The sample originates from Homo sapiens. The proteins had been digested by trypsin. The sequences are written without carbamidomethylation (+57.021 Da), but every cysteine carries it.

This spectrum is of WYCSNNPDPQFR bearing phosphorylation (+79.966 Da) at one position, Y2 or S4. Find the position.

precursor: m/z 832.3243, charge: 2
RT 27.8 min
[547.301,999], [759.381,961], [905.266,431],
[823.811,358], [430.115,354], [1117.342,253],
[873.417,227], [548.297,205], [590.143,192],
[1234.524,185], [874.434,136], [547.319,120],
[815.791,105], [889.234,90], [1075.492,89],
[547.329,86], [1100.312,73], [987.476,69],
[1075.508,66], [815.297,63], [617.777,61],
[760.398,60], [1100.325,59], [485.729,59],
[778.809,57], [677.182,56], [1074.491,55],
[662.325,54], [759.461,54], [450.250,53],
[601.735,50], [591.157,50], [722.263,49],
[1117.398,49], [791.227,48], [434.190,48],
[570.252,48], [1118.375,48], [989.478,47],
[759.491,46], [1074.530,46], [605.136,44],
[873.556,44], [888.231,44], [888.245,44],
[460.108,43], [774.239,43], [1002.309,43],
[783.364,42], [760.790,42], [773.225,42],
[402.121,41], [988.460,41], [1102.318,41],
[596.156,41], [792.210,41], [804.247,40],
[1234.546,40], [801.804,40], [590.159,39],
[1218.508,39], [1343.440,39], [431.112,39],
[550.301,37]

The observation of b2 at 430.115, b3 at 590.143 and y10 at 1234.524 is consistent with Y2 and inconsistent with S4. The site of modification is Y2; the peptide is WY(+79.97)CSNNPDPQFR.

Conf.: almost certain, 98%
Explained peaks: {"547.301": "y4", "759.381": "y6", "905.266": "b6", "823.811": "p-NH3^2+", "430.115": "b2", "1117.342": "b8", "873.417": "y7", "590.143": "b3", "1234.524": "y10", "1100.312": "b8-NH3", "987.476": "y8", "617.777": "y10^2+", "485.729": "y8-NH3^2+", "677.182": "b4", "1074.491": "y9", "662.325": "y5", "450.250": "y3", "791.227": "b5", "888.245": "b6-NH3", "1002.309": "b7", "773.225": "b5-H2O", "402.121": "a2"}